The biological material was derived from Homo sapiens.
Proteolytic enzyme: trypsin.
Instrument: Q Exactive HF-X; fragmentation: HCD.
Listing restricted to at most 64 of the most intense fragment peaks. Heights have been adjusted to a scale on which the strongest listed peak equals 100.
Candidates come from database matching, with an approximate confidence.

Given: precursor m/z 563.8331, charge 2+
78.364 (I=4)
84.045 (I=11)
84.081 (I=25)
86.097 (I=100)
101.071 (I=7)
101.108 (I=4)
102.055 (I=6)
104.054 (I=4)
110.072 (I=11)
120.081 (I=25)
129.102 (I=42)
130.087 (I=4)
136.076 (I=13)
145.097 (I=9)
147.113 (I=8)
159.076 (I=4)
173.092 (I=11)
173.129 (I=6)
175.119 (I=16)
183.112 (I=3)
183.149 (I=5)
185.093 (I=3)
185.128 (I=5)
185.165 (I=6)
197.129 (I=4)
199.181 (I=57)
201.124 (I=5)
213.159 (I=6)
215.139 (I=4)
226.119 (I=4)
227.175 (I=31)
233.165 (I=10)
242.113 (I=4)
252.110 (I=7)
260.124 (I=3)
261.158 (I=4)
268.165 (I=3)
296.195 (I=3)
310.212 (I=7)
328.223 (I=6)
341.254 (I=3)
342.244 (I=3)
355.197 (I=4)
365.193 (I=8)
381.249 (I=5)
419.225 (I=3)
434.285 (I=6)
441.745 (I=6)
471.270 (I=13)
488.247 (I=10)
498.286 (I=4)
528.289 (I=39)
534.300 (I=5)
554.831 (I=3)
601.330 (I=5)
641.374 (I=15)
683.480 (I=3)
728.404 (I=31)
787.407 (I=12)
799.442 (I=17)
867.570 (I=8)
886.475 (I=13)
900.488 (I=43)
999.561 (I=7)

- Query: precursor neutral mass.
  In daltons, 1125.652, from (m/z − 1.00728) × 2.

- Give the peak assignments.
  y1+ at 175.119 | y4+ at 471.270 | y5+ at 528.289 | y6+ at 641.374 | y7+ at 728.404 | y8+ at 799.442 | y9+ at 900.488 | b2+ at 227.175 | b3+ at 328.223 | y9-H2O++ at 441.745 | y10-H2O++ at 498.286 | b3-H2O+ at 310.212 | b4-H2O+ at 381.249 | a2+ at 199.181 | parent-H2O++ at 554.831 | int TA-CO at 145.097 | int AS at 159.076 | int TA at 173.092 | int SL-CO at 173.129 | int SL-H2O at 183.112 | int LT-H2O at 197.129 | int SL at 201.124 | int LT at 215.139 | int PQ at 226.119 | int TAS-H2O at 242.113 | int TAS at 260.124 | int LGP at 268.165 | int SLGP at 355.197 | imm(Q-NH3) at 84.045 | imm(L/I) at 86.097 | imm(Q) at 101.071

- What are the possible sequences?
  LLTASLGPQAR
How sure: very strong, 99%
Also possible: none
Probable co-eluting peptide: KLVWIPSER/2 at m/z 564.33, with b3+ at 341.254 | y4+ at 488.247 | y5+ at 601.330 | y6+ at 787.407 | y7+ at 886.475 | y8+ at 999.561